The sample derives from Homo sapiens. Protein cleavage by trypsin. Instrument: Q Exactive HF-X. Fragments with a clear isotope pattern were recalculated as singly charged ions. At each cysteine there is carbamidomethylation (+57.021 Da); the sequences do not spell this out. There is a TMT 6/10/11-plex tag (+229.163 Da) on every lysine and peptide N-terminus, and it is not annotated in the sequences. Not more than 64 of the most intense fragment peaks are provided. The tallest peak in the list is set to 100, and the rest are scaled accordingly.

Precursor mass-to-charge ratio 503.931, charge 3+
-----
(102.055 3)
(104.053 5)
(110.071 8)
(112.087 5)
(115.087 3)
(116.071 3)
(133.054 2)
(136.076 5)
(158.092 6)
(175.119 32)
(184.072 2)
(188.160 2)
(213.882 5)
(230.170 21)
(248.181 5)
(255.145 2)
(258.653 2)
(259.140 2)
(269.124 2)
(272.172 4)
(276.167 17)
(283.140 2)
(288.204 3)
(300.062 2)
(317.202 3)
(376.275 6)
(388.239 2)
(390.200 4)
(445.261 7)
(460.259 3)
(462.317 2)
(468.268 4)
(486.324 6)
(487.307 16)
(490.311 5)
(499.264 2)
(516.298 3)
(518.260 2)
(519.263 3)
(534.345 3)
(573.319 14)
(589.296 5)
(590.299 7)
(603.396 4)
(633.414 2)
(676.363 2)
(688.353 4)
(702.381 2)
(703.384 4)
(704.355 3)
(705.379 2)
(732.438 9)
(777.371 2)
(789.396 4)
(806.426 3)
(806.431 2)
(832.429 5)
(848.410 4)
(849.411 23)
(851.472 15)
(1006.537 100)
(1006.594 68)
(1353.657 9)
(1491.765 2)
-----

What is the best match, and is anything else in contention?
SQAGMTGYGRPR (prob. 99%)

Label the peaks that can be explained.
104.053 = immonium M, 112.087 = immonium R-NH3, 136.076 = immonium Y, 158.092 = y1-NH3, 175.119 = y1, 230.170 = intact tag, 255.145 = y2-NH3, 272.172 = y2, 317.202 = b1, 445.261 = b2, 468.268 = y4-NH3, 516.298 = b3, 573.319 = b4, 676.363 = a5, 688.353 = y6-NH3, 704.355 = b5, 705.379 = y6, 789.396 = y7-NH3, 806.426 = y7